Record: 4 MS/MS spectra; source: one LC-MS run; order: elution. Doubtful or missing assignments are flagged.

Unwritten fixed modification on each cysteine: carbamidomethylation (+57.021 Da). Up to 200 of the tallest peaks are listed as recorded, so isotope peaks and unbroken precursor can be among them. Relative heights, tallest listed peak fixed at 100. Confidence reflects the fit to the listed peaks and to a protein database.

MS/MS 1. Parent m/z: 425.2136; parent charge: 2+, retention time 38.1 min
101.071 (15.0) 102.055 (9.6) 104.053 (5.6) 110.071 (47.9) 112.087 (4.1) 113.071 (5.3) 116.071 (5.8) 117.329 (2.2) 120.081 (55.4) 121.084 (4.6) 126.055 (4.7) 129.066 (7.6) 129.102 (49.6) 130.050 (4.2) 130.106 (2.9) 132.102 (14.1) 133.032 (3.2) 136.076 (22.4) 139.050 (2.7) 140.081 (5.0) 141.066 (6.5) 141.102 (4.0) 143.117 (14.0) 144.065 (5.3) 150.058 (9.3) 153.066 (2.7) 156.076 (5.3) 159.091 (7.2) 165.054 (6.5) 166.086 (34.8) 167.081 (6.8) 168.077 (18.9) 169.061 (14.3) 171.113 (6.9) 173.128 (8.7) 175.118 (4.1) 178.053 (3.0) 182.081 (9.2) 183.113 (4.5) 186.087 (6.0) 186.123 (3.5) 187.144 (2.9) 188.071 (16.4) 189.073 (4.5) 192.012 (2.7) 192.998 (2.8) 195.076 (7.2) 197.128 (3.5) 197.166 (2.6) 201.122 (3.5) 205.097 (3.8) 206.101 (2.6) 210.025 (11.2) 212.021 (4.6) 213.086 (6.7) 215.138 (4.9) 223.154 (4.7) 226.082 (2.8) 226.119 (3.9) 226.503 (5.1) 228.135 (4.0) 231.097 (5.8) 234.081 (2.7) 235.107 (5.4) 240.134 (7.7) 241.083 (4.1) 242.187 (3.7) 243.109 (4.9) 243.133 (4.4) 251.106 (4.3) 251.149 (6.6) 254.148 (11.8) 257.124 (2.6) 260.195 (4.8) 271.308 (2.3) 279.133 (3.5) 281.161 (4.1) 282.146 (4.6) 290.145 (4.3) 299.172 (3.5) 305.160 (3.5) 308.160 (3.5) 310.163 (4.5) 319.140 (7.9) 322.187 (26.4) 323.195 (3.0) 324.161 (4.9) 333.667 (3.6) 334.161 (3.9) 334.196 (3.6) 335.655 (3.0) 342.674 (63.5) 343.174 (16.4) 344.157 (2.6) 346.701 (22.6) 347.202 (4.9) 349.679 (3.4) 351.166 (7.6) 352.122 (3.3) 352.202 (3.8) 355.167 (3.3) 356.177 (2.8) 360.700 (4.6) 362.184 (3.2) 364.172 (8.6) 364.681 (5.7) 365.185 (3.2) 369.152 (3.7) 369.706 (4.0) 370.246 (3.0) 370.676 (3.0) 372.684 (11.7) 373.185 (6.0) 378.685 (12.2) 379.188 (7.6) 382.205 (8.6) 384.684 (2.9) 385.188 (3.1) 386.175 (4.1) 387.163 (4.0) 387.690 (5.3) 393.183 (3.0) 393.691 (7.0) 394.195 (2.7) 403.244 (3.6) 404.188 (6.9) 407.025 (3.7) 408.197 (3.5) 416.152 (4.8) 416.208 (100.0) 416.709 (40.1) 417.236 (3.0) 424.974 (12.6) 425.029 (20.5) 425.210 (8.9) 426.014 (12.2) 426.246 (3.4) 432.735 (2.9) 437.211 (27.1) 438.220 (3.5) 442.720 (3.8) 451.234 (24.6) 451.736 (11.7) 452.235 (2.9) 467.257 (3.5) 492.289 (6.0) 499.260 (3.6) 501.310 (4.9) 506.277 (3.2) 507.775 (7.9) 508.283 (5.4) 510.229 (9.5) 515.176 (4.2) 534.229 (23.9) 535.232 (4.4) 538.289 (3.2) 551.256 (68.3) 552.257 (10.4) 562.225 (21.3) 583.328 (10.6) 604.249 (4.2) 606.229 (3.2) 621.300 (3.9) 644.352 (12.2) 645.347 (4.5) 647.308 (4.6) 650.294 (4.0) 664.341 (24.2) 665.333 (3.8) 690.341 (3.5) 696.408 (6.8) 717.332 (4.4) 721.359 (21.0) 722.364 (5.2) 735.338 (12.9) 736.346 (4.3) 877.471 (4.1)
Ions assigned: precursor-H2O(2+) 416.208, y4 551.256, b6(2+) 342.674, immonium F 120.081, precursor-H2O(2+) iso1 416.709, y1 166.086, y3 437.211, y2 322.187, y5 664.341, y4-NH3 534.229, y6 721.359, b2-H2O 168.077, b6(2+) iso1 343.174, a1 101.071, b2-NH3 169.061, int GL-CO 143.117, y4 iso1 552.257, b5-H2O 510.229, int GL 171.113, b2 186.087, y6 iso1 722.364, y5-NH3(2+) 324.161, y5-NH3 647.308, b3-NH3 282.146, immonium F iso1 121.084, y4-NH3 iso1 535.232, b3-H2O 281.161, immonium R-NH3 112.087, int NDR 386.175, int LN 228.135, b6-NH3(2+) 334.161, b6-H2O(2+) 333.667, int LNDR 499.260, y2-NH3 305.160, b3 299.172
Peptide call: QGLNDRF
How sure: confident, 98%
Modifications: none | Chemical formula: C36H56N12O12 | Calculated mass: 848.4141 Da | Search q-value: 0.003

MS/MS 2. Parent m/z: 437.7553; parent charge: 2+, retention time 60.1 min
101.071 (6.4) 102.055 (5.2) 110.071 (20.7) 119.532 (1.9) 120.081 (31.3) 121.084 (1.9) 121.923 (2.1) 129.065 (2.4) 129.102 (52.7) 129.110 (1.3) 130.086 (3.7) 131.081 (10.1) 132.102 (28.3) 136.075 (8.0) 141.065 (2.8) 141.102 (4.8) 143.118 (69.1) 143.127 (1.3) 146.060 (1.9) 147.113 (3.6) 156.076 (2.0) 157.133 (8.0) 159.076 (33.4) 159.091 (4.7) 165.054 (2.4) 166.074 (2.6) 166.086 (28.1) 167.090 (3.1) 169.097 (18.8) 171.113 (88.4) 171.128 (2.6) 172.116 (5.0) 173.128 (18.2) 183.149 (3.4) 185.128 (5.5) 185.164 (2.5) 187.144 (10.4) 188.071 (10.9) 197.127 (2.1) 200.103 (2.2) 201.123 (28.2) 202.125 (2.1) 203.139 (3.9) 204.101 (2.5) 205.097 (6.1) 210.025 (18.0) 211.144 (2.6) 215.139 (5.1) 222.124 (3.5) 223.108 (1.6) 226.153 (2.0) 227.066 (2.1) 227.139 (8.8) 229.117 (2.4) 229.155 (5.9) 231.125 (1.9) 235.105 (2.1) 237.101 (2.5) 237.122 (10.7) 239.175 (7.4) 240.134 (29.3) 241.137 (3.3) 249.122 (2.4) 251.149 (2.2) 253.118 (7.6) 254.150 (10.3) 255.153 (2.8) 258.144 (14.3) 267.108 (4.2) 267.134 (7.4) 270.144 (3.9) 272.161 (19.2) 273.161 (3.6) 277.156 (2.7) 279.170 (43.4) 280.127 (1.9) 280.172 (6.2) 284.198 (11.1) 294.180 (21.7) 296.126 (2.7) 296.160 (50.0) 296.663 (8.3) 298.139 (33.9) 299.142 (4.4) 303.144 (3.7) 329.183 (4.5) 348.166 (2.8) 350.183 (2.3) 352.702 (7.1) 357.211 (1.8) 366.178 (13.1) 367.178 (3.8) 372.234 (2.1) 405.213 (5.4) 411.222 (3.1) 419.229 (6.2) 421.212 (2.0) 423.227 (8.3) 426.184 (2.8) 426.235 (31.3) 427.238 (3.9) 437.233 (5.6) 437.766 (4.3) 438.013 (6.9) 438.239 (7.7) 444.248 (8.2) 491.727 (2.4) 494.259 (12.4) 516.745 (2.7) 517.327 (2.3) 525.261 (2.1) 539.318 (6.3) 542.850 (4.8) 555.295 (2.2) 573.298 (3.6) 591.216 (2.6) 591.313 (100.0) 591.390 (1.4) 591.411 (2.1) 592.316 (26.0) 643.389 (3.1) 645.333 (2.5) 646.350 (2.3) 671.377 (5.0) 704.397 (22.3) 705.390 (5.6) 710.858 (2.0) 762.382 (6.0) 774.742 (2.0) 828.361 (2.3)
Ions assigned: y5 591.313, b2 171.113, a2 143.118, y5(2+) 296.160, int PAE 298.139, immonium F 120.081, int PAEK 426.235, y1 166.086, y5 iso1 592.316, y6 704.397, y2 294.180, y4 494.259, b3 284.198, y3 423.227, y5(2+) iso1 296.663, y6(2+) 352.702, y3-H2O 405.213, immonium E 102.055, b2 iso1 172.116, int AEK 329.183, int PAE iso1 299.142, int PAEK iso1 427.238, y5-H2O 573.298, y1 iso1 167.090, int IPAE 411.222, y2-NH3 277.156, immonium F iso1 121.084, int PAE-H2O 280.127
Peptide call: AVIPAEKF
How sure: probable, 95%
Modifications: none | Chemical formula: C42H67N9O11 | Calculated mass: 873.4960 Da | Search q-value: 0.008 | Protein match: ATP synthase mitochondrial F1 complex assembly factor 1 (ATPAF1, Q5TC12) | Species: Homo sapiens

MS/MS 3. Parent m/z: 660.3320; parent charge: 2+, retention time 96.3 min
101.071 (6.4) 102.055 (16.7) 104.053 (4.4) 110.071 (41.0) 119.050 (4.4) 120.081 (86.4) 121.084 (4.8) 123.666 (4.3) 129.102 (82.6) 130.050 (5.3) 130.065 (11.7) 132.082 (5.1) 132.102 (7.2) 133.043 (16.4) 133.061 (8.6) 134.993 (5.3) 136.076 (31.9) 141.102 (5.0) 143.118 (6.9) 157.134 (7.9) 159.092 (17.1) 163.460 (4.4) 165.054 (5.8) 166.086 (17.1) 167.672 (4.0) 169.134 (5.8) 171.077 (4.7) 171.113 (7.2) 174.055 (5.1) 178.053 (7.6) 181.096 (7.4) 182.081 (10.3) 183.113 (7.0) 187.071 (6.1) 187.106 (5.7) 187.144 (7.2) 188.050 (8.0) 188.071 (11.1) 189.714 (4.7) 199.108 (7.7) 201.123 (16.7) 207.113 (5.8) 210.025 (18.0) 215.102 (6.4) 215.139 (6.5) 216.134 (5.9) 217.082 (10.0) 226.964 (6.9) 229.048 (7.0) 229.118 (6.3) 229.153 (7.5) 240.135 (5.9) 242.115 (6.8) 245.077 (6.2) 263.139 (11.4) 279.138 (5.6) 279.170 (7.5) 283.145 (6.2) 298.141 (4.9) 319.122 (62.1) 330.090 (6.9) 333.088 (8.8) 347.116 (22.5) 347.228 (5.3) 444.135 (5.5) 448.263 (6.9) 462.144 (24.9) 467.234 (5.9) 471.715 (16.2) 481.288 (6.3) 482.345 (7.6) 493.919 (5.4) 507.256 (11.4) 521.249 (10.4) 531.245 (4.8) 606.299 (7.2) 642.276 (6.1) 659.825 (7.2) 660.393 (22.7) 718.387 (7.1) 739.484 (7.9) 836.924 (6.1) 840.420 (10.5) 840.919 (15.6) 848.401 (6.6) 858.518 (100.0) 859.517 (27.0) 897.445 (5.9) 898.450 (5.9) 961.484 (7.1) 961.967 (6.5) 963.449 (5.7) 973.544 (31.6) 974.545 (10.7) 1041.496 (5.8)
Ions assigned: y7 858.518, immonium F 120.081, a2 319.122, y8 973.544, y7 iso1 859.517, b3 462.144, b2 347.116, y1 166.086, immonium W 159.092, a1 133.043, b7(2+) 471.715, y8 iso1 974.545, b8(2+) 521.249, y2 279.170, immonium Q 101.071, int PVQR 481.288, b8 1041.496, b3-H2O 444.135, immonium F iso1 121.084
Peptide call: CWDPVQRVLF
How sure: probable, 85%
Modifications: only the fixed ones | Chemical formula: C61H90N16O15S | Calculated mass: 1318.6492 Da | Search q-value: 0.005 | Protein match: WD repeat and FYVE domain-containing protein 2 (WDFY2, Q96P53) | Species: Homo sapiens

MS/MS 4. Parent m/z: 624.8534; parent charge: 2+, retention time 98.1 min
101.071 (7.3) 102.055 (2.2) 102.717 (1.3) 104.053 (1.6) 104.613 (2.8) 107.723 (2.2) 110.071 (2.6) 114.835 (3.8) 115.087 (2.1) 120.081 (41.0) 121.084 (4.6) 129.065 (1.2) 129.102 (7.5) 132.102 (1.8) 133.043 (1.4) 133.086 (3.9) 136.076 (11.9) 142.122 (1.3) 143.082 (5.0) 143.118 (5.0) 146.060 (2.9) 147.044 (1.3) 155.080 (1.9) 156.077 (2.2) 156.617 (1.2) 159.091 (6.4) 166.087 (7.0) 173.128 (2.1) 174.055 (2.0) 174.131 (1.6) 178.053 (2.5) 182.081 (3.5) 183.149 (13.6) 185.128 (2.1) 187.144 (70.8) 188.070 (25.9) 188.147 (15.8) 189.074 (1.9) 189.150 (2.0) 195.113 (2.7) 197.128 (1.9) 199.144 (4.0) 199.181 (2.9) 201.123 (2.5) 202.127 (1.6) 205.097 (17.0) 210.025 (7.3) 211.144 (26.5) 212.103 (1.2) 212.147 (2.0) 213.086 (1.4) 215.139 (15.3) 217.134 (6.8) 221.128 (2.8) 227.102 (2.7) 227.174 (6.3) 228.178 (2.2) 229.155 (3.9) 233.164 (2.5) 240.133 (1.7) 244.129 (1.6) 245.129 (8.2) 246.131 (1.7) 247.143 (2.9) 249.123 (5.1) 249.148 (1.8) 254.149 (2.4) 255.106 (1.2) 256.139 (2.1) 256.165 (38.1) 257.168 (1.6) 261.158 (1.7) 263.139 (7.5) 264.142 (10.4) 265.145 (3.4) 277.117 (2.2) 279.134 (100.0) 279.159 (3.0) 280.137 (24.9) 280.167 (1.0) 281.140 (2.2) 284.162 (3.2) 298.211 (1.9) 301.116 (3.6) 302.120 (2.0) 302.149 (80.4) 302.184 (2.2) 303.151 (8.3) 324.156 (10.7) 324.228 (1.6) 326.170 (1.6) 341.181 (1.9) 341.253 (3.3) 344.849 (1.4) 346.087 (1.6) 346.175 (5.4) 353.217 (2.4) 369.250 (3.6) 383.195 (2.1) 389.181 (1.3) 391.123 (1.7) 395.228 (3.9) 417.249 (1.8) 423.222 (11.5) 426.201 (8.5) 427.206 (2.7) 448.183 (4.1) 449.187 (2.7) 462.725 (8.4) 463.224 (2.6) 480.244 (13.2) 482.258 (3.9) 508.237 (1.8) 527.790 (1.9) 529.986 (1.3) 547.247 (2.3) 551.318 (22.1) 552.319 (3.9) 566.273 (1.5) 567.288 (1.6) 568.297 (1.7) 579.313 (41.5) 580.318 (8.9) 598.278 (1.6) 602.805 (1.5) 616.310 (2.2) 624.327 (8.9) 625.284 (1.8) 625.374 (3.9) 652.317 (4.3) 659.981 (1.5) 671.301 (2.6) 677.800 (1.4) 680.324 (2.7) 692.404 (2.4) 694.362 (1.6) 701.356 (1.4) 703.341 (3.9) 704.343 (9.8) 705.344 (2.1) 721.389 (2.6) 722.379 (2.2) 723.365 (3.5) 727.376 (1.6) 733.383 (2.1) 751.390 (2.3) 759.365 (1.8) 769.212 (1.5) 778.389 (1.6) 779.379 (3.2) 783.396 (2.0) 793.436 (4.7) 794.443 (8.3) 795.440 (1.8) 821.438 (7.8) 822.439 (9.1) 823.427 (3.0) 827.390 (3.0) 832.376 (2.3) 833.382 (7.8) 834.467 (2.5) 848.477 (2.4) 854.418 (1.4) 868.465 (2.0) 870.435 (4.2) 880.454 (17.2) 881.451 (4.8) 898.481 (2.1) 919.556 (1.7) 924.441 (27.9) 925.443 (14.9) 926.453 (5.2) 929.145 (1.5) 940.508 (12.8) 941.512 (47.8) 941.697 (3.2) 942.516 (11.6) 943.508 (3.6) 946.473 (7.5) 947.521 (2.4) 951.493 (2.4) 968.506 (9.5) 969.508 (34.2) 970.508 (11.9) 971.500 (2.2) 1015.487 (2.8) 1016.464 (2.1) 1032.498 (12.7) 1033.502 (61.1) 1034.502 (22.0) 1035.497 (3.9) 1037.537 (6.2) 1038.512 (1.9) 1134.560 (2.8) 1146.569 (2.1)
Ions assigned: y2 302.149, b3 256.165, y8 880.454, y1 205.097, y2 iso1 303.151, immonium W 159.091, b2 143.082, y8 iso1 881.451, b4 369.250, a4 341.253, b7 692.404, b9 848.477, immonium E 102.055, a2 115.087, y7 783.396, b3 iso1 257.168
Peptide call: AALLPPEVGVPW
How sure: likely, 80%

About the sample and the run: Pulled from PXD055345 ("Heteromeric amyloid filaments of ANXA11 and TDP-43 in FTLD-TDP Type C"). The sample is from Homo sapiens. Experimental condition: material: prefrontal cortex, sarkosyl-insoluble filament extract; clinical group: FTLD-TDP type C; extract: sarkosyl-insoluble, chymotrypsin digest; fraction: 1. Digestion enzyme: chymotrypsin. Fragmentation was carried out by HCD, with Q Exactive Plus as the instrument.